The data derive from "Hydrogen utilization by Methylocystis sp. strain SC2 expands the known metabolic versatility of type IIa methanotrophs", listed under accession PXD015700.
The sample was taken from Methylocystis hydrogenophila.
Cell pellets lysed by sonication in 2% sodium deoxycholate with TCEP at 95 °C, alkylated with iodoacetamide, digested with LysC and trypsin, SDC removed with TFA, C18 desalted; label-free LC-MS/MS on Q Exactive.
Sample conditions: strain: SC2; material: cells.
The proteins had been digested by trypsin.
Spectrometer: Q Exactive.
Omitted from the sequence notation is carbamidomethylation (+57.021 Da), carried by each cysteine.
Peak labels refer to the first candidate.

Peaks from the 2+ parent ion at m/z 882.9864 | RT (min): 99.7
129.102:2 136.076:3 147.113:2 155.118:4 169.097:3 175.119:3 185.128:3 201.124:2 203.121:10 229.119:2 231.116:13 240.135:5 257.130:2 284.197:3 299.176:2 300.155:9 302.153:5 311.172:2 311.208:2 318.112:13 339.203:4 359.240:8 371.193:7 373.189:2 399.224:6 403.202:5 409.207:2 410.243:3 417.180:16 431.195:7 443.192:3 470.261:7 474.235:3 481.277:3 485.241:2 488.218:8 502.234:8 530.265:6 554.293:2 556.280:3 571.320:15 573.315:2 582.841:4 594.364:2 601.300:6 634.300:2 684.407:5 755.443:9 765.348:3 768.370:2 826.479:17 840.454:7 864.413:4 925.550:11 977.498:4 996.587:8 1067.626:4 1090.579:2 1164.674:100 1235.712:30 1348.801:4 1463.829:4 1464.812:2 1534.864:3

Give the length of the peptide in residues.
Peptide length = 18 residues.

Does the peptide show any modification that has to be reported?
No modifications to list.

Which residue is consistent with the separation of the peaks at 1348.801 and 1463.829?
The observed gap, 115.028, agrees with the residue mass of aspartate (D), 115.027.

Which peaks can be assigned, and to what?
175.119 → y1
359.240 → y3
571.320 → y5
684.407 → y6
755.443 → y7
826.479 → y8
925.550 → y9
996.587 → y10
1067.626 → y11
1164.674 → y12
582.841 → y12(2+)
1235.712 → y13
1348.801 → y14
1463.829 → y15
1534.864 → y16
231.116 → b2
302.153 → b3
417.180 → b4
530.265 → b5
601.300 → b6
554.293 → y5-NH3
203.121 → a2
169.097 → int AP
185.128 → int IA
201.124 → int DI-CO
229.119 → int DI
240.135 → int APA
300.155 → int ADI
311.172 → int APAA
318.112 → int MAD
339.203 → int PAAV
371.193 → int ADIA
410.243 → int PAAVA
431.195 → int MADI
481.277 → int PAAVAA

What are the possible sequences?
VMADIAPAAVAALPDALR
Probability: 99%

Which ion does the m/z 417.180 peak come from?
At m/z 417.180: b4, corresponding to the first 4 residues (VMAD), charge 1+.